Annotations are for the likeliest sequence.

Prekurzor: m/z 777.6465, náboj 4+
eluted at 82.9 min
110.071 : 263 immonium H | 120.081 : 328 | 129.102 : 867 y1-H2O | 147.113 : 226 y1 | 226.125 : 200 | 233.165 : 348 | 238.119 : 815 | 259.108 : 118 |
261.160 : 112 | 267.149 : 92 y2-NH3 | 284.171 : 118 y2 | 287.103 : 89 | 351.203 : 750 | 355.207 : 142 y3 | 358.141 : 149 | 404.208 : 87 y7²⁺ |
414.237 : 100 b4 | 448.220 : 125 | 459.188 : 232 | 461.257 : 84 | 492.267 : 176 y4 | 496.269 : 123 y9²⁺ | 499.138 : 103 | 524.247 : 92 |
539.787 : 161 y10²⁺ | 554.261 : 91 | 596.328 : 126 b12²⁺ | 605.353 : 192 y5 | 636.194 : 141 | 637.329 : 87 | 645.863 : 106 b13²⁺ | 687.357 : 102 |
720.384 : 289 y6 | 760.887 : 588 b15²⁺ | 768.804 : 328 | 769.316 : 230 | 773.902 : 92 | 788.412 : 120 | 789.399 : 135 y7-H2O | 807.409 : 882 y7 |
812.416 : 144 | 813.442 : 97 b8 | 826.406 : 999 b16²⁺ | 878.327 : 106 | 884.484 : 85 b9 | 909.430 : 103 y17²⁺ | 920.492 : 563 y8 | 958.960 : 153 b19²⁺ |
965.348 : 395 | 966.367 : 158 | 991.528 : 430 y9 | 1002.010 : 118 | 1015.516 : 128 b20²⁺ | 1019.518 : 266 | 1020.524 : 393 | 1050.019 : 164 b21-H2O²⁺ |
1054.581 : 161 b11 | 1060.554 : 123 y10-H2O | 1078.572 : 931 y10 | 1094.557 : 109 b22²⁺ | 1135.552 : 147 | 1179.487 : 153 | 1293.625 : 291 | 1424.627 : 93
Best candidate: KVADALTNAVAHVDDMPN(-nh3)ALSALSDLHAHK
P(correct): 70%
Measured neutral mass: 3106.557 Da

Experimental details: The sample was sourced from Homo sapiens. Experimental condition: material: hemodialysis membrane eluate; clinical group: end stage renal disease; treatment: hemodialysis; extract: chaotropic buffer elution; time: day 9; method: Orbitrap Exploris 480 with FAIMS. Cleavage enzyme: trypsin. Peptides were fragmented with HCD.